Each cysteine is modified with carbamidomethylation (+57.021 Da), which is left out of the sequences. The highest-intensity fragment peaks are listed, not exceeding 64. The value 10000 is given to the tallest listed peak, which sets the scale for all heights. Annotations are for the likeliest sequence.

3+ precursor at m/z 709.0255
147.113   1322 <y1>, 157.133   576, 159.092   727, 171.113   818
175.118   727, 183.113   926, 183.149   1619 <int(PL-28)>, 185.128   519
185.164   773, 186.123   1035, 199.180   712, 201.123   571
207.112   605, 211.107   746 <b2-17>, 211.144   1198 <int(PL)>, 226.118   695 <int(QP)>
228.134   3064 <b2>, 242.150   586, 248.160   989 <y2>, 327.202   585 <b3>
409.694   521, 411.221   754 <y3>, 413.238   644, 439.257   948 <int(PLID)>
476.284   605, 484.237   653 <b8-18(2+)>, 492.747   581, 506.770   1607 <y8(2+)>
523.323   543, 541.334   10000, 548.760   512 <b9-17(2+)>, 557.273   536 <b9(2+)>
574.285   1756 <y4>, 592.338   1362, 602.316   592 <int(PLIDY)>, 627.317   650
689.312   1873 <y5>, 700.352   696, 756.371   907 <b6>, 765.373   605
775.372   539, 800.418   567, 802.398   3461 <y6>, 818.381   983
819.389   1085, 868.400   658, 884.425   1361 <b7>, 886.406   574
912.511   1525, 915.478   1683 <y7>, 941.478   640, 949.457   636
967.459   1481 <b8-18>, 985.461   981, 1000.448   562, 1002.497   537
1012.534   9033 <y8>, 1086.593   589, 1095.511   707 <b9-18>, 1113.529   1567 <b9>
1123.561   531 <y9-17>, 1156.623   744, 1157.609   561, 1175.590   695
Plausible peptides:
1) LNVYHEQTQPLIDYYTK | 0.99
Modified residues: none
Molecular formula: C98H145N23O30
Precursor error: +0.9 ppm
Backbone bonds with an ion: 12 of 16
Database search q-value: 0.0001
Precursor neutral mass: 2124.055 Da
Residues whose order the peaks leave open: L1-N2, Y4-E6, T8-Q9

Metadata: Protein digestion was performed with trypsin.